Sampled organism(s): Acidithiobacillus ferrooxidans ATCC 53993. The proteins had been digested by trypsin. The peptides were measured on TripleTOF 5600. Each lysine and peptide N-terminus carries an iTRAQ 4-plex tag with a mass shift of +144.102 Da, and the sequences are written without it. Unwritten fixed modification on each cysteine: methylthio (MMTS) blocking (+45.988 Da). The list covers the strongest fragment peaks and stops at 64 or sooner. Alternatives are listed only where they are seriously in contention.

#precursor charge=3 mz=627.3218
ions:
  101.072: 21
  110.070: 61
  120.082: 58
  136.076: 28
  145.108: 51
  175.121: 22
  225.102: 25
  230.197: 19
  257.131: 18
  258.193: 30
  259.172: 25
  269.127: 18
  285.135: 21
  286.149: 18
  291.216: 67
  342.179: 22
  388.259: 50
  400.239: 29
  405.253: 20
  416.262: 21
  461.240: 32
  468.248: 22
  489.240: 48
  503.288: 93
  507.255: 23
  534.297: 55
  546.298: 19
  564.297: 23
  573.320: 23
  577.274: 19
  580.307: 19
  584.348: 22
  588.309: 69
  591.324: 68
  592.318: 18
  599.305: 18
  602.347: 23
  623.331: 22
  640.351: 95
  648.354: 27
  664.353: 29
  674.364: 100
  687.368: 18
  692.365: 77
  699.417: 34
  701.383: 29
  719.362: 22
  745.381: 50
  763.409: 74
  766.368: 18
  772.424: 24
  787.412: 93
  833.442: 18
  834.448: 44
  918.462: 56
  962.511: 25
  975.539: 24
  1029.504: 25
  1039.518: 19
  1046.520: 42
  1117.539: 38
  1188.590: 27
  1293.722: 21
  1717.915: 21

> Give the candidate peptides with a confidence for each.
LFEGTAAQMFHSLQR, 0.99

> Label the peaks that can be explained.
101.072 -> imm(Q), 110.070 -> imm(H), 120.082 -> imm(F), 145.108 -> cleaved tag, 175.121 -> y1, 230.197 -> a1, 258.193 -> b1, 285.135 -> FH internal, 286.149 -> y2-NH3, 416.262 -> y3, 503.288 -> y4, 534.297 -> b3, 573.320 -> b4-H2O, 591.324 -> b4, 623.331 -> y5-NH3, 640.351 -> y5, 674.364 -> b5-H2O, 692.365 -> b5, 763.409 -> b6, 787.412 -> y6, 834.448 -> b7, 918.462 -> y7, 962.511 -> b8, 1029.504 -> y8-NH3, 1046.520 -> y8, 1117.539 -> y9, 1188.590 -> y10

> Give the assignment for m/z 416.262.
The peak at m/z 416.262 is the ion y3, which here means the last 3 residues (LQR), charge 1+.